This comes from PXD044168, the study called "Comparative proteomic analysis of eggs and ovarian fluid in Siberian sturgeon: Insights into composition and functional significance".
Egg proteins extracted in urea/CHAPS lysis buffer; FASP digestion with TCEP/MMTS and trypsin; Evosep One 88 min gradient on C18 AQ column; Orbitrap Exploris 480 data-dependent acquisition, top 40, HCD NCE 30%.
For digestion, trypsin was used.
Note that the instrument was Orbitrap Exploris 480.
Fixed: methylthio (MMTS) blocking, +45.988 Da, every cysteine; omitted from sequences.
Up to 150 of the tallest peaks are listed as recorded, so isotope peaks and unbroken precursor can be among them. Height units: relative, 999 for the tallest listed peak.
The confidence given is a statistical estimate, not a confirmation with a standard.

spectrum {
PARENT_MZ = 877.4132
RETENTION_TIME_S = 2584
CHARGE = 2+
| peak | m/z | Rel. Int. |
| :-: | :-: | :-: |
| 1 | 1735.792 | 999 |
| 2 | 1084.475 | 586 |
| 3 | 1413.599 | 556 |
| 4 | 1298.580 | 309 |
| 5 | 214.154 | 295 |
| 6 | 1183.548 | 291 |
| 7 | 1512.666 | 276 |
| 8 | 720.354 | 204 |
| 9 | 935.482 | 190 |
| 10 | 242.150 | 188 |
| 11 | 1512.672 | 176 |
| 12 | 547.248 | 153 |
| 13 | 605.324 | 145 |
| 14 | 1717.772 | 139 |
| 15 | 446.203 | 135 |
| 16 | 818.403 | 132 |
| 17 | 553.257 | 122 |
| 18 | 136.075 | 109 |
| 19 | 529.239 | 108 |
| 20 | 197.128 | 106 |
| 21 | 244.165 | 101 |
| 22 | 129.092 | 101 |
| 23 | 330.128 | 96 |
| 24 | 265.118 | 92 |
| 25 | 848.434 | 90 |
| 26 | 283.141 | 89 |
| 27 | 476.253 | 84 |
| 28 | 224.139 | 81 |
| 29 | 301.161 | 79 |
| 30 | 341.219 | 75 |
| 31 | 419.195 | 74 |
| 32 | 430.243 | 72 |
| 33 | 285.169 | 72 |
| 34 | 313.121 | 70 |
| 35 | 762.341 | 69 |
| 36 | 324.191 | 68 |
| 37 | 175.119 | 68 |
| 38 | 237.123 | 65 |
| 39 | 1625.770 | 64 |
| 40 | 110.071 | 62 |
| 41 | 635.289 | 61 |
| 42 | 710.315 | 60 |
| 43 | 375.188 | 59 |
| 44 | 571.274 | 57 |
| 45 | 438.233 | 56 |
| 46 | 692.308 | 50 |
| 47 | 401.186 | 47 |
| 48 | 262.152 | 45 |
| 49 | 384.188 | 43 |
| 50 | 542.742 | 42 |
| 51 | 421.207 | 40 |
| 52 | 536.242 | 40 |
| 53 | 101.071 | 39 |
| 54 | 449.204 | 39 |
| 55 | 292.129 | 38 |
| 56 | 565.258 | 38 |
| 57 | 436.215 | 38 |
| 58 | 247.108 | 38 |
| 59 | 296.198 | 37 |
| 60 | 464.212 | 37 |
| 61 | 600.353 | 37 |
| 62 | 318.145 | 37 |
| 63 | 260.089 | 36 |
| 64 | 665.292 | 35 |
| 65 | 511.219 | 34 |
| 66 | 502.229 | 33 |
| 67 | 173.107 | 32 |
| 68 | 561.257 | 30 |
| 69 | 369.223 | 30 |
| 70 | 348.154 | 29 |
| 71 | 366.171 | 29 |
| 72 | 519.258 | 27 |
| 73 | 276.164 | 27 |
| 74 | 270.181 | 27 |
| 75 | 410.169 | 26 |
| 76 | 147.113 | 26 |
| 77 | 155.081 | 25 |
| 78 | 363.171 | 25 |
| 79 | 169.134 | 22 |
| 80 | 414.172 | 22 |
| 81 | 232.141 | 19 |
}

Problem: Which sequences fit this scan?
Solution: QLVDDVCSKDETLSR
Est. probability: 90%
Other contenders: nothing close

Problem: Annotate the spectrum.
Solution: 175.12 = y1 | 262.15 = y2 | 605.32 = y5 | 720.35 = y6 | 935.48 = y8 | 1084.48 = y9 | 542.74 = y9++ | 1183.55 = y10 | 1298.58 = y11 | 1413.60 = y12 | 1512.67 = y13 | 1625.77 = y14 | 242.15 = b2 | 341.22 = b3 | 571.27 = b5 | 224.14 = b2-H2O | 324.19 = b3-NH3 | 438.23 = b4-H2O | 553.26 = b5-H2O | 101.07 = a1 | 214.15 = a2 | 330.13 = internal VDD

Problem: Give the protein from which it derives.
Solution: Serum albumin 2 (EOD39_11471, A0A662YVA5, Acipenser ruthenus), residues 321 to 335 (not unique: other genes encoding it, 1).

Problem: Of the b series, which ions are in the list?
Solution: b2, b3 and b5.

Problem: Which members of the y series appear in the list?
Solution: y1, y2, y5, y6, y8, y9, y10, y11, y12, y13 and y14.

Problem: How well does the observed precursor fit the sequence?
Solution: Taking 877.4084 as the calculated m/z, the error equals +5.5 ppm.